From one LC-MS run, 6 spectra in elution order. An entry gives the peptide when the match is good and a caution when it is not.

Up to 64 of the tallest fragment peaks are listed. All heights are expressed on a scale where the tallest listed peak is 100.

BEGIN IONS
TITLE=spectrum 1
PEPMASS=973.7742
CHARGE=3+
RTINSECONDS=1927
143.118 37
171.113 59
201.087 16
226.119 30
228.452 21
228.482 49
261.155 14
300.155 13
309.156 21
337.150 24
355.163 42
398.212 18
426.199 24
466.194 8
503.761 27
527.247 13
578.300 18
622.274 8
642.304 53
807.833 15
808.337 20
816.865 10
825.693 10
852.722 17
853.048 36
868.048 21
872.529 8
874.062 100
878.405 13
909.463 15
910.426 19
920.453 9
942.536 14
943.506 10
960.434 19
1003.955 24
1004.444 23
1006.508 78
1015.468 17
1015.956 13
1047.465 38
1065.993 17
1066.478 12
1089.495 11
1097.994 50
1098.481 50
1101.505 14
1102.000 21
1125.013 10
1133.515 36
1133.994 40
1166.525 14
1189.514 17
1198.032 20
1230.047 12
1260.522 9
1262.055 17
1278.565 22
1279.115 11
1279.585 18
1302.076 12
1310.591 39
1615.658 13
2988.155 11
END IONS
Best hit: VAEPGAEATSSTGEESGSEHPPAVPM(ox)HNK (99%)
Intensity explained: 59%
Matched peaks:
a2 143.118
b2 171.113
internal AE 201.087
internal PGA 226.119
y2 261.155
b3 300.155
internal AEPG 355.163
y3 398.212
internal PGAEA 426.199
y9++ 503.761
internal PGAEAT 527.247
y5 642.304
y15++ 816.865
y26+++ 874.062
y8 909.463
y18++ 960.434
y19++ 1003.955
y9 1006.508
y20-CH4SO++ 1015.468
y20++ 1047.465
y21-CH4SO++ 1065.993
y21-NH3++ 1089.495
y21++ 1097.994
b12 1101.505
y22-NH3++ 1125.013
y22++ 1133.515
y23-NH3++ 1189.514
y23++ 1198.032
y25++ 1262.055
y26-NH3++ 1302.076
y26++ 1310.591

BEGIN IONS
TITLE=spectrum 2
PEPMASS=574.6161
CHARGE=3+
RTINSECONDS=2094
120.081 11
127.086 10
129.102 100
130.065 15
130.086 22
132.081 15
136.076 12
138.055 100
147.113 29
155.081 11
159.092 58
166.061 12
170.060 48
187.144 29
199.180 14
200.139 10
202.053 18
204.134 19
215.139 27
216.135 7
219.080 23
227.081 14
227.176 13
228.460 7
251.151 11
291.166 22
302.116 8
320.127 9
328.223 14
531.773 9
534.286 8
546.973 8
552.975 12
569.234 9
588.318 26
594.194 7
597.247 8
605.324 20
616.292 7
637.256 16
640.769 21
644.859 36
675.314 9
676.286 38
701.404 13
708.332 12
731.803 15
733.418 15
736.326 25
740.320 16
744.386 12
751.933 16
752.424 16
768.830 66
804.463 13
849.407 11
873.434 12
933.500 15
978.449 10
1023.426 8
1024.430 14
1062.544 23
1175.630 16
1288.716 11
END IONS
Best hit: DRDYSVLEKENPEK (90%)
Intensity explained: 23%
Matched peaks:
y1-H2O 129.102
y1-NH3 130.086
imm Y 136.076
y1 147.113
y9-H2O++ 534.286
y5 616.292
b5 637.256
b11++ 675.314
a6 708.332
b6 736.326
y6 744.386
b7 849.407
y7 873.434
b8 978.449
Probable co-eluting peptide: AM(ox)TILLEEAKAKDSGK (3+), giving y2 204.134, b2 219.080, y3 291.166, b3 320.127, y6 605.324, y7 733.418, y9 933.500, y10 1062.544, y11 1175.630, y12 1288.716

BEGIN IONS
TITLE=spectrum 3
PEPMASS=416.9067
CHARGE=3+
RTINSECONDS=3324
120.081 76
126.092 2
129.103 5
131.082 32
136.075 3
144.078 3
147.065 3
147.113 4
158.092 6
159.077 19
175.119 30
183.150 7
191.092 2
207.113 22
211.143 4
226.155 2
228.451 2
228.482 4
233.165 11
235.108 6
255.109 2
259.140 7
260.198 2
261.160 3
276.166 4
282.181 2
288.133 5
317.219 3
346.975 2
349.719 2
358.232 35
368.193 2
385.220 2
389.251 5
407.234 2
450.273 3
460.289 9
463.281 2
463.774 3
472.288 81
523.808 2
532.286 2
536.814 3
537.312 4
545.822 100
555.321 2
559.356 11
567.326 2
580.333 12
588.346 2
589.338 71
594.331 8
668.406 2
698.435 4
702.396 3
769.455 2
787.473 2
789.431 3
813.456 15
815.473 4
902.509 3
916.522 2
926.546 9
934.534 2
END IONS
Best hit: ASFLDRVALTR (99%)
Intensity explained: 86%
Matched peaks:
imm F 120.081
a2 131.082
y1-NH3 158.092
b2 159.077
y1 175.119
internal SF-CO 207.113
internal FL-CO 233.165
internal SF 235.108
y2-NH3 259.140
internal FL 261.160
y2 276.166
b3-H2O 288.133
y6-NH3++ 349.719
y6++ 358.232
internal LDR 385.220
y3 389.251
y7-NH3++ 407.234
y4 460.289
y8-H2O++ 463.281
y8-NH3++ 463.774
y8++ 472.288
internal FLDR 532.286
y9-H2O++ 536.814
y9-NH3++ 537.312
y9++ 545.822
y5 559.356
y10-H2O++ 580.333
y10++ 589.338
y6-NH3 698.435
b7 789.431
y7-NH3 813.456
y8-NH3 926.546

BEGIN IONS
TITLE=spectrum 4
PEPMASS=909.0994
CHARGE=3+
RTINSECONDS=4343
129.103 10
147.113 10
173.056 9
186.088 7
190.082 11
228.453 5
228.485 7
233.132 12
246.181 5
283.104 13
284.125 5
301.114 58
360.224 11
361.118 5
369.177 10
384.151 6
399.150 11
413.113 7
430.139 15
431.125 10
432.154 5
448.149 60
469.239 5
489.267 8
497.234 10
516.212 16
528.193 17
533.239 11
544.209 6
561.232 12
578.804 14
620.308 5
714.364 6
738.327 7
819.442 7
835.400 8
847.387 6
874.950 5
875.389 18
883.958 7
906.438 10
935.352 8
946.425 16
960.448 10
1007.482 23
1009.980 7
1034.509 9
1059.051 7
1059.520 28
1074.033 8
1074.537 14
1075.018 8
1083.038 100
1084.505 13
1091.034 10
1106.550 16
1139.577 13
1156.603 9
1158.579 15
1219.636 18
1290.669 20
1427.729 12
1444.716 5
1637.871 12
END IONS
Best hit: DGQM(ox)LPGEDEPLHALVTANTMENVK (99%)
Intensity explained: 69%
Matched peaks:
y1-H2O 129.103
y1 147.113
b2 173.056
internal GQ 186.088
y2 246.181
b3-H2O 283.104
internal PGE 284.125
b3 301.114
y3 360.224
b4-CH4SO 384.151
internal PGED 399.150
b4-H2O 430.139
b4-NH3 431.125
b4 448.149
y4 489.267
b5-CH4SO 497.234
internal PGEDE 528.193
a5 533.239
b5-NH3 544.209
b5 561.232
y5 620.308
y13++ 714.364
y15++ 819.442
y7 835.400
y16-H2O++ 874.950
y16++ 883.958
y8 906.438
y9 1007.482
y19++ 1034.509
y20-H2O++ 1074.033
y20-H2O++ iso1 1074.537
y20++ 1083.038
y10 1106.550
y21++ 1139.577
y11 1219.636
y12 1290.669
y13 1427.729
y15 1637.871

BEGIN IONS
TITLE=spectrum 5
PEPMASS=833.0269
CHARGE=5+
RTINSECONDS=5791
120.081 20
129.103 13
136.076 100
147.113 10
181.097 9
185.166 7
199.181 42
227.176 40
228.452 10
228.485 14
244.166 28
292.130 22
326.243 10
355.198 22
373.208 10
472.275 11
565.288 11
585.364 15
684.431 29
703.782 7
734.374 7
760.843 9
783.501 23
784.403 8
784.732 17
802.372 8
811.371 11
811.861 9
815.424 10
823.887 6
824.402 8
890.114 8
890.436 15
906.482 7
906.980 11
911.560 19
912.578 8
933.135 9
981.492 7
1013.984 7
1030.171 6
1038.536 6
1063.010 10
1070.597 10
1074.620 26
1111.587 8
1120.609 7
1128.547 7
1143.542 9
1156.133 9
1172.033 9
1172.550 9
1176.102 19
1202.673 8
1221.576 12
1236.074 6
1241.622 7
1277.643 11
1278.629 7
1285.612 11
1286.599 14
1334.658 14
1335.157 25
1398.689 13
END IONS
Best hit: ILVLDDTNHERERLEQLFEMADQYQYQVVLVEPK (99%)
Intensity explained: 64%
Matched peaks:
imm F 120.081
y1-H2O 129.103
imm Y 136.076
y1 147.113
a2 199.181
b2 227.176
y2 244.166
internal QY 292.130
b3 326.243
y3-H2O 355.198
y3 373.208
y4 472.275
y5 585.364
y6 684.431
y7 783.501
b19+++ 784.403
b19+++ iso1 784.732
b22+++ 890.114
y8 911.560
b16++ 981.492
y9 1074.620
b18++ 1111.587
b19++ 1176.102
y10 1202.673
b20++ 1241.622
b22++ 1334.658
b22++ iso1 1335.157
b23++ 1398.689

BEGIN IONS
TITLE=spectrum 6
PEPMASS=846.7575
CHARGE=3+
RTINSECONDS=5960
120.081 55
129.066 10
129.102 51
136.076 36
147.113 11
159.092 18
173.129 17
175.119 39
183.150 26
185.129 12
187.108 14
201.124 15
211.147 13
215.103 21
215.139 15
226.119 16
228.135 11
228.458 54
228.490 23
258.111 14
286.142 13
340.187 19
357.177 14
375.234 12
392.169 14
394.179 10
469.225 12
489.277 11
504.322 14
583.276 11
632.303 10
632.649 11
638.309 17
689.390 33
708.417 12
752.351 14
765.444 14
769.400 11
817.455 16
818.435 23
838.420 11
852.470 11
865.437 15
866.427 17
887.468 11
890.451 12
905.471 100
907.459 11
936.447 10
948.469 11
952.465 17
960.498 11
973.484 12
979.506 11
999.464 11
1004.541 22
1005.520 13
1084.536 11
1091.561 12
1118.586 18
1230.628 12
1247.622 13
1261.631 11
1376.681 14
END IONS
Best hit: MLM(ox)FVNISPLEENVSESLNSLR (55%); else M(ox)LMFVNISPLEENVSESLNSLR (45%)
The peaks do not settle the modification site.
Matched peaks for the leading candidate:
imm F 120.081
y1 175.119
internal PLE 340.187
y3 375.234
b3 392.169
internal M(ox)FV 394.179
y4 489.277
internal PLEEN 583.276
b5 638.309
y6 689.390
b6 752.351
y7 818.435
b7 865.437
y8-H2O 887.468
y8 905.471
b8 952.465
y9 1004.541
y10 1118.586
y11 1247.622
y12 1376.681

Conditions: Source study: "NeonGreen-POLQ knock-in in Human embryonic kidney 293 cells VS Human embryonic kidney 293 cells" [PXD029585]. Sample from Homo sapiens. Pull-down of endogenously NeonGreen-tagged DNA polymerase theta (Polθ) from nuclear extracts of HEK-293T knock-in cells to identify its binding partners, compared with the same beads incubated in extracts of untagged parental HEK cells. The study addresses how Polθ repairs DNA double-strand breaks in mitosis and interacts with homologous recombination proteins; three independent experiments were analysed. Experimental condition: strain: HEK-293T; material: nuclear extract; extract: mNeonGreen-Trap immunoprecipitation. The peptides come from proteins digested with trypsin. The peptide ions were fragmented by HCD; the mass spectrometer was Orbitrap Exploris 480.